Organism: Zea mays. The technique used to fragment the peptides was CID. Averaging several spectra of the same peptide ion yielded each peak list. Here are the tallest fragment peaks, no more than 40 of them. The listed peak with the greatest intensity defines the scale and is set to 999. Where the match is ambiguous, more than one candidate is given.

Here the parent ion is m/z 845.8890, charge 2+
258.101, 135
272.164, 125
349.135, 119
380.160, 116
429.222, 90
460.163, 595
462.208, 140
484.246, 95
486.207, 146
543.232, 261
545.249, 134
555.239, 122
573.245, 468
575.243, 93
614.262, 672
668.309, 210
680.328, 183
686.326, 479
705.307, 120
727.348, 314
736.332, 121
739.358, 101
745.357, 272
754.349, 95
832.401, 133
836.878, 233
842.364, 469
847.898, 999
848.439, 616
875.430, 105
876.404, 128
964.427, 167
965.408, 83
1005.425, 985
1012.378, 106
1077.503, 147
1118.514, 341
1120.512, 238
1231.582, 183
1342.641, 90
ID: SDEQLLYDIAYHSH (firm, 99%)
Mods: none
Matched intensity: 64%
Order not shown by the fragments: S1-E3, H12-H14
Annotation: {"258.101": "internal-EQ", "380.160": "y3", "460.163": "b4", "486.207": "internal-DEQL", "543.232": "y4", "545.249": "a5", "555.239": "b5-H2O", "573.245": "b5", "614.262": "y5", "668.309": "b6-H2O", "680.328": "y11^2", "686.326": "b6", "727.348": "y6", "736.332": "y12-NH3^2", "836.878": "p-H2O^2", "842.364": "y7", "964.427": "b8", "1005.425": "y8", "1077.503": "b9", "1118.514": "y9", "1231.582": "y10", "1342.641": "y11-NH3"}